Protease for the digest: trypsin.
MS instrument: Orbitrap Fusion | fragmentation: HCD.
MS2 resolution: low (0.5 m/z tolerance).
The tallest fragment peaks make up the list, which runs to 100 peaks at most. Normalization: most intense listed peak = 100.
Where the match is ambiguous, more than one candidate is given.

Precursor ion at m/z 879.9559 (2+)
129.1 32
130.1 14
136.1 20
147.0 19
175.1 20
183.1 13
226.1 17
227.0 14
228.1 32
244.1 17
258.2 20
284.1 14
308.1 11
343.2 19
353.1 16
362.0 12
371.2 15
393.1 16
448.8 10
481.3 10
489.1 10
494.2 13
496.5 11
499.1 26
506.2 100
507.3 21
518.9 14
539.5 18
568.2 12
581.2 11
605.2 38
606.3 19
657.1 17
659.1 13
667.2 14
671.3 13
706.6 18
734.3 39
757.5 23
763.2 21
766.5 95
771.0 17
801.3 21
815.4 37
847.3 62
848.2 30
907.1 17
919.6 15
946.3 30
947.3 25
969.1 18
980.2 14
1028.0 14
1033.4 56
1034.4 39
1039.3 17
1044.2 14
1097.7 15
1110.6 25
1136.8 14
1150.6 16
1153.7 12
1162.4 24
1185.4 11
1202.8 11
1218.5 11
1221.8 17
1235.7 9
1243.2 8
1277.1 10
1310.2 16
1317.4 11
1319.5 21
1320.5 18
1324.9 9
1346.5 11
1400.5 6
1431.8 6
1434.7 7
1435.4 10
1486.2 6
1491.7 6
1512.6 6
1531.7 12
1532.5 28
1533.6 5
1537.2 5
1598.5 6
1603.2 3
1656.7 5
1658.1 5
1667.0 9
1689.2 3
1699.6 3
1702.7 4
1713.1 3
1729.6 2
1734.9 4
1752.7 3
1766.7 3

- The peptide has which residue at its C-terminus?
  That is arginine (R).

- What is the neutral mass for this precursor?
  1757.897 Da; that is (m/z − 1.00728) times 2.

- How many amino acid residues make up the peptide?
  The peptide is 16 residues long.

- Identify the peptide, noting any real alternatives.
  INPDGTQSVIEVPYAR (prob. 0.99)

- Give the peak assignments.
  y4: 506.2
y14 2+: 766.5
y7: 847.3
y9: 1033.4
y9 isotope: 1034.4
y6: 734.3
y5: 605.2
b2: 228.1
y8: 946.3
y7 isotope: 848.2
y4 isotope: 507.3
y12: 1319.5
imm. Y: 136.1
y1: 175.1
y5 isotope: 606.3
y12 isotope: 1320.5
y14: 1531.7
b6-NH3: 581.2
b3-NH3: 308.1
y13: 1434.7

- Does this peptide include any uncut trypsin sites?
  No missed sites.

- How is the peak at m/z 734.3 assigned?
  m/z 734.3 is labelled y6, which refers to the last 6 residues (EVPYAR), charge 1+.

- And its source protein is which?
  Uncharacterized protein LOC734679 isoform X1 (cnpy2.L, A0A8J1M5U4), residues 89 to 104.